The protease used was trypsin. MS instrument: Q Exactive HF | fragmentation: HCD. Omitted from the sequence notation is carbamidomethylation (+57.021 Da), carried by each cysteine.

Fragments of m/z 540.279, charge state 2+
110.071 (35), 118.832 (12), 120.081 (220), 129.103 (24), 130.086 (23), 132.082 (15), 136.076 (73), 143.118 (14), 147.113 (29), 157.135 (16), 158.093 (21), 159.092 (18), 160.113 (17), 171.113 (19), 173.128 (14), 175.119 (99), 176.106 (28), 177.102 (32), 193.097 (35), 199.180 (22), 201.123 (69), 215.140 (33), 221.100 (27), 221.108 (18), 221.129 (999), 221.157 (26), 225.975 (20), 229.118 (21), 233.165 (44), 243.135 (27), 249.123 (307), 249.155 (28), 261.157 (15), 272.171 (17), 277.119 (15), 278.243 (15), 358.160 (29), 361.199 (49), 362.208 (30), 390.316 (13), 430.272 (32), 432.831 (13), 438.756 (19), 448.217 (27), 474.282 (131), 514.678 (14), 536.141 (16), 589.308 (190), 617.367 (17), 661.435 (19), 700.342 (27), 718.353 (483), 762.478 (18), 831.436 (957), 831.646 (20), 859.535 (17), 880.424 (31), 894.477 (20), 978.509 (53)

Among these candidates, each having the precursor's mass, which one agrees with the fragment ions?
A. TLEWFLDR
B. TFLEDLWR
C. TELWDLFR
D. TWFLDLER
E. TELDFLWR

The peptide is TFLEDLWR (B). Matched b and y ion counts: 3 for A, 9 for B, 2 for C, 2 for D and 4 for E.

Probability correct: 99%
Peak identities: immonium F 120.081, y_1-NH3 158.093, immonium W 159.092, y_1 175.119, int. DL-CO 201.123, int. LE-CO 215.140, a_2 221.129, int. DL 229.118, int. FL-CO 233.165, int. LE 243.135, b_2 249.123, int. FL 261.157, int. LED 358.160, y_2 361.199, b_3 362.208, y_3 474.282, y_4 589.308, y_5-H2O 700.342, y_5 718.353, y_6 831.436, y_7 978.509